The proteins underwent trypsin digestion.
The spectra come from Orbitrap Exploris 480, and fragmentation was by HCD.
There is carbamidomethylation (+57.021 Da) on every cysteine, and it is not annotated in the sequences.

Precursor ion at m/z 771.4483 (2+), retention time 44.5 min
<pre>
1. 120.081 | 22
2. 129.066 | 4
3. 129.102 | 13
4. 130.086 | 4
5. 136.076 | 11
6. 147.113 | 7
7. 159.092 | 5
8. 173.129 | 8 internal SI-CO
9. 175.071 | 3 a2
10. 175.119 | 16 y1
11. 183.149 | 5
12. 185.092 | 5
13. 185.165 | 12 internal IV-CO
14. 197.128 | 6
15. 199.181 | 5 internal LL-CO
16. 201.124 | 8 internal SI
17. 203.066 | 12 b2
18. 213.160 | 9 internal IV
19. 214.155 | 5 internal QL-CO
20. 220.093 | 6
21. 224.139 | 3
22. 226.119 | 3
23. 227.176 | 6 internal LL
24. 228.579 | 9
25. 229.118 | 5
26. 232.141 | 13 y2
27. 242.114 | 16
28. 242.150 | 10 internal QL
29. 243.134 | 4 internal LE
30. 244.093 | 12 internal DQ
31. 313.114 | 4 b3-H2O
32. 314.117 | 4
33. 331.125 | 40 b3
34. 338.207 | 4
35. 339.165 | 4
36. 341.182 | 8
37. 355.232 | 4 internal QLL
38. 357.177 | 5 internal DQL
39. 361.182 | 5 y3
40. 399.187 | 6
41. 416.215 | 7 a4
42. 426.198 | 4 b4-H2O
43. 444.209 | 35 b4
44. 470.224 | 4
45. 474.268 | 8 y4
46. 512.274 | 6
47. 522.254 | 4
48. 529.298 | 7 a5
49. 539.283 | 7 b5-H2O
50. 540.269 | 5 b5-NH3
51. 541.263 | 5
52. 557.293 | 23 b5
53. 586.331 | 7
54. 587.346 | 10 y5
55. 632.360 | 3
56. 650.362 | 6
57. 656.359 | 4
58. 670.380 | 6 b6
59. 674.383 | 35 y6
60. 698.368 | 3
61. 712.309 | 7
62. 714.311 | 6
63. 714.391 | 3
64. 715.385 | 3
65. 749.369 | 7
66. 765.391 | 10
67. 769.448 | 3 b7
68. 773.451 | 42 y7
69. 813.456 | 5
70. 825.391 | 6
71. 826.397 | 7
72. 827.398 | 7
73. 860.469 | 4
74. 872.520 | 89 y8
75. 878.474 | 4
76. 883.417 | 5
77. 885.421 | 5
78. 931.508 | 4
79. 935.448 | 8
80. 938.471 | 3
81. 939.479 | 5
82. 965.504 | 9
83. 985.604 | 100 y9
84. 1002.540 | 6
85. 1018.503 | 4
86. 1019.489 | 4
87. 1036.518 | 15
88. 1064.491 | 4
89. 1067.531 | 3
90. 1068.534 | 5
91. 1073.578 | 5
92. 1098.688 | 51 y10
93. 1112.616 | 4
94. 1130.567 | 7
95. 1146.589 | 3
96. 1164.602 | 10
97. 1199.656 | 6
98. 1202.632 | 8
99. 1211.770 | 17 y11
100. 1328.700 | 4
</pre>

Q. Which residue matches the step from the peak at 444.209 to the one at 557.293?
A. Here the gap is 113.084, a match for leucine or isoleucine (L/I) with its residue mass of 113.084.

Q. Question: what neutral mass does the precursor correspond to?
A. 1540.882 Da. Working: subtract the proton mass 1.00728 from the m/z, then multiply by 2.

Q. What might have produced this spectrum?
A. SDQLLIVVSILEGR
Posterior probability: 99%